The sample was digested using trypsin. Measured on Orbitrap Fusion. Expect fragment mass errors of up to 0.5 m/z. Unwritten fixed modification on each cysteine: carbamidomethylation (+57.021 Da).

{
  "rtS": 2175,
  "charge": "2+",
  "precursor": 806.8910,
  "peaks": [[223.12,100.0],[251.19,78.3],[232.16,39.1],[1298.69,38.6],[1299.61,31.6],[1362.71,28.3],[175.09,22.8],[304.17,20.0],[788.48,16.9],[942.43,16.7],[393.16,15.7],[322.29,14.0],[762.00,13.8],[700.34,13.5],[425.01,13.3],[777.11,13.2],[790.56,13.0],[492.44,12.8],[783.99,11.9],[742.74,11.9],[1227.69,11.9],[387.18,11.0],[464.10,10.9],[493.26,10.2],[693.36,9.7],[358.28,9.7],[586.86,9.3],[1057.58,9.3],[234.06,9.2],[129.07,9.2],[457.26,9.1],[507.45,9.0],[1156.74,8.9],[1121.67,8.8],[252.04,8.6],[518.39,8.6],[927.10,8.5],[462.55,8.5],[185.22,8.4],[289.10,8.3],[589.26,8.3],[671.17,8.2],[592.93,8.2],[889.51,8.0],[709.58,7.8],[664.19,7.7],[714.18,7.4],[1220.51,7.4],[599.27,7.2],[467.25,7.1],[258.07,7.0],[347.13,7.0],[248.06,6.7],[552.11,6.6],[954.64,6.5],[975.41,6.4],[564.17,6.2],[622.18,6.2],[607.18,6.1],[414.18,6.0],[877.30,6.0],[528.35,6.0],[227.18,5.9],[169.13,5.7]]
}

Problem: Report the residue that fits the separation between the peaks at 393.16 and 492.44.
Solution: Delta = 99.28; match: valine (V) (residue mass 99.07).

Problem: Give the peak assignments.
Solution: 175.09 = y1 +R | 877.30 = y7 | 1121.67 = y9 +DE | 1220.51 = y10 +V | 1362.71 = y12 +AA | 251.19 = b2 +HL | 322.29 = b3 +A | 393.16 = b4 +A | 492.44 = b5 +V | 607.18 = b6 +D | 304.17 = b3-H2O | 589.26 = b6-H2O | 223.12 = a2

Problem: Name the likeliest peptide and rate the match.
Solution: HLAAVDELNEM[+15.9949]AQR [secure, 99%]